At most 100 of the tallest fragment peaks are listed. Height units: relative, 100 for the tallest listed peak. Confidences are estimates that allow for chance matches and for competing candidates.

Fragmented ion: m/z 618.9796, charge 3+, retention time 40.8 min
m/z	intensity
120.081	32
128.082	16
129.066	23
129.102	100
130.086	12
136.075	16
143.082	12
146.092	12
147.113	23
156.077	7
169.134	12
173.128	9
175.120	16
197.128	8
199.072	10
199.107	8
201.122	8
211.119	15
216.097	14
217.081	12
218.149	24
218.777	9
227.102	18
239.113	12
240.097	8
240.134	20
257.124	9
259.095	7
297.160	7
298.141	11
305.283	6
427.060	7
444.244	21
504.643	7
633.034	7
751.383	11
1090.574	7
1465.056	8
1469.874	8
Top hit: QQPPWRQPTEYPEAK
Certainty: 90%
Modified residues: none
Bonds covered: 5 of 14
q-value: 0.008
Precursor neutral mass: 1853.917 Da
Order not fixed by the main ion series: P4-Y11, P12-E13
Assigned peaks:
129.102,y1-H2O
130.086,y1-NH3
136.075,imm. Y
147.113,y1
201.122,y2-NH3
218.149,y2
239.113,b2-H2O
240.097,b2-NH3
257.124,b2
298.141,internal-PEA
444.244,y4
751.383,y12++

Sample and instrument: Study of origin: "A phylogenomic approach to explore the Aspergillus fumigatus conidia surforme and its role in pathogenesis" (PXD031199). The sample: material: conidial surface peptides (trypsin shaving); medium: potato dextrose agar. Digested with trypsin. The spectra were recorded on Q Exactive HF.